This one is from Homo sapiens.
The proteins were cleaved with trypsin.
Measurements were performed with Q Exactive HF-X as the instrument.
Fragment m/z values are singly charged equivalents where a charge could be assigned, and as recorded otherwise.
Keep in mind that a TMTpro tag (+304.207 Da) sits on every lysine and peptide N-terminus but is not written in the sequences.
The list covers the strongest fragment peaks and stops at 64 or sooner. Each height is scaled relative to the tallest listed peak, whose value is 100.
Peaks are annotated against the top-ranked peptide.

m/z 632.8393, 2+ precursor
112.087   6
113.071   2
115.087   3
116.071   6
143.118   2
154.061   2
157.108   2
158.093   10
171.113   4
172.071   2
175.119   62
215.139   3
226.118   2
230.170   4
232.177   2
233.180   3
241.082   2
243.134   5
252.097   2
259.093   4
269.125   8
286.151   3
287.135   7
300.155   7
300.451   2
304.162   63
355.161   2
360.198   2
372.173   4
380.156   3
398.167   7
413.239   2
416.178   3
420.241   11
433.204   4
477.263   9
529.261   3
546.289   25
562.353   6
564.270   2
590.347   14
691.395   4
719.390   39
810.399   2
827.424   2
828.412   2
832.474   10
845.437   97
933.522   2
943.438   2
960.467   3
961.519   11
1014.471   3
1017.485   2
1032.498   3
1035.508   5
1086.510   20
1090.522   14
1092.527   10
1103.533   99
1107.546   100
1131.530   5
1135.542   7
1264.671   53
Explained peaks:
ion	m/z
y1	175.119
y2	304.162
y3	433.204
y4	546.289
y7	845.437
b1	420.241
b2	477.263
b3	590.347
b4	719.390
b5	832.474
b6	961.519
y1-H2O	157.108
y1-NH3	158.093
y2-H2O	286.151
y2-NH3	287.135
y3-NH3	416.178
y4-NH3	529.261
y7-H2O	827.424
y7-NH3	828.412
a3	562.353
a4	691.395
a6	933.522
precursor	1264.671
int(GI-CO)	143.118
int(GI)	171.113
int(IE-CO)	215.139
int(EE-H2O)	241.082
int(IE)	243.134
int(EE)	259.093
int(GIE)	300.155
int(GIEI)	413.239
R-NH3 immonium	112.087
Likeliest peptide: DGIEIEER
Estimated probability: 0.99
Mass error: +0.7 ppm
Matched intensity: 59%
Source protein: Titin (TTN, Q8WZ42)
Organism: Homo sapiens